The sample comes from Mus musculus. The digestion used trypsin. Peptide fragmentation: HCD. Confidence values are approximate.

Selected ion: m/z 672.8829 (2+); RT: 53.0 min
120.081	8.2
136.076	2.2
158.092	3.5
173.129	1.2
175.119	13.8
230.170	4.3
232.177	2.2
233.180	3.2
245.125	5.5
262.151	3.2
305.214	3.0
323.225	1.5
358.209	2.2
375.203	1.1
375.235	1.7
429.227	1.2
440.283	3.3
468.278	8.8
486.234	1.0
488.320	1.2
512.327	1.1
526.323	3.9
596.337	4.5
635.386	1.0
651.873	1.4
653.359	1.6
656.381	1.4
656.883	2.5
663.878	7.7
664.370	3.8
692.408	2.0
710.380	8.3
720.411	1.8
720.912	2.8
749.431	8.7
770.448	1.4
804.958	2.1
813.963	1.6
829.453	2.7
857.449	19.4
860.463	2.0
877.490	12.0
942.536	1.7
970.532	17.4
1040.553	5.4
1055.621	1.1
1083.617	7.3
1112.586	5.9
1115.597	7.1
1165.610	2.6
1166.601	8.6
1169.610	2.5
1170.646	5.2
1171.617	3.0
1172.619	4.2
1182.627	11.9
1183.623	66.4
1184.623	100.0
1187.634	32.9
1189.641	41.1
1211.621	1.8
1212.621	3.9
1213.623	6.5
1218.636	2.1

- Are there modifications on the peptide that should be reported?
  Yes. Reportable: a TMTpro tag on the N-terminus.

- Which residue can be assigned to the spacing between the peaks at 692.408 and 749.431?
  The spacing of 57.023 matches glycine (G), whose residue mass is 57.021.

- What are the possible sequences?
  * (tmtpro)-YQGGFLISR, firm, 99%

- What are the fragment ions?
  b5+ 857.449
b6+ 970.532
y1+ 175.119
y8+ 877.490
b1+ 468.278
y7+ 749.431
b4+ 710.380
imm F 120.081
precursor-H2O++ 663.878
b7+ 1083.617
y2-NH3+ 245.125
b8+ 1170.646
b2+ 596.337
precursor-NH3++ 664.370
y1-NH3+ 158.092
a1+ 440.283
y2+ 262.151
whole tag 305.214
a5+ 829.453
imm Y 136.076
y3-NH3+ 358.209
y8-NH3+ 860.463
y6+ 692.408
y3+ 375.235
a6+ 942.536
b3+ 653.359
y4+ 488.320
int(GGFL) 375.203
a7+ 1055.621
y5+ 635.386

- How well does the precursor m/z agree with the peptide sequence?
  The theoretical m/z is 672.8834, which gives an error of -0.7 ppm.